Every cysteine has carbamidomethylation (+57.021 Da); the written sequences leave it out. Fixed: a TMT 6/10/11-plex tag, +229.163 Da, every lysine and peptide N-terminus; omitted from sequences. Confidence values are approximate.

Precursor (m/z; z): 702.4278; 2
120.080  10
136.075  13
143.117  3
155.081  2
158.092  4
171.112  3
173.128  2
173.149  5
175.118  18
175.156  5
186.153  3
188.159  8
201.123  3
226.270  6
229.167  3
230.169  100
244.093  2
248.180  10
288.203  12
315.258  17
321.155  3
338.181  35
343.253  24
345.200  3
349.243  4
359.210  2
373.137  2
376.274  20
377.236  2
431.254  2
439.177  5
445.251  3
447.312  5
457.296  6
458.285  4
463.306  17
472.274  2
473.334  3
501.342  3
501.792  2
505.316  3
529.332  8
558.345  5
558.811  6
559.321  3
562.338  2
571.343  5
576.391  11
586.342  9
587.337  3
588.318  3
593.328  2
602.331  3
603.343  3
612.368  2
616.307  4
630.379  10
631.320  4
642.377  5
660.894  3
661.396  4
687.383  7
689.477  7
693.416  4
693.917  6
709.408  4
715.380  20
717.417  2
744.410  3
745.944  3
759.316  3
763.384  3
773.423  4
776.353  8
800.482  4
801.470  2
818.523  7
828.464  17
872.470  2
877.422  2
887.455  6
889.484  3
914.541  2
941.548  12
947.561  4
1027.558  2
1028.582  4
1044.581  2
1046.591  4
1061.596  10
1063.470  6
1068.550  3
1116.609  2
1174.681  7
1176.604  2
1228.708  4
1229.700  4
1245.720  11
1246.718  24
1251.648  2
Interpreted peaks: 230.169 whole tag, 343.253 b1, 376.274 y1, 715.380 b4, 828.464 b5, 463.306 y2, 315.258 a1, 941.548 b6, 576.391 y3, 1061.596 y7, 586.342 b3, 689.477 y4, 687.383 a4, 818.523 y5, 457.296 b2, 693.917 parent-NH3(2+), 558.345 a3, 1028.582 b7, 947.561 y6, 693.416 parent-H2O(2+), 373.137 int NEE, 1044.581 y7-NH3
Proposed peptide: LNEELLSK, probability 0.99
PTMs: only the fixed ones
Formula: C57[13C]8H112N12[15N]2O19
Explained intensity: 45%
Bond coverage: 7 of 7
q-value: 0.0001
Source protein: EF-hand calcium-binding domain-containing protein 14 (EFCAB14, O75071)
Organism: Homo sapiens

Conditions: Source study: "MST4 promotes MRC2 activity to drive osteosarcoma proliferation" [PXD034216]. Sample organism: Homo sapiens. Sample conditions: strain: SaOS-2; material: osteosarcoma cells; tmt mix: MST4 overexpression and empty vector control, three replicates each. The proteins had been digested by trypsin. MS2 spectra: HCD, acquired on Orbitrap Fusion.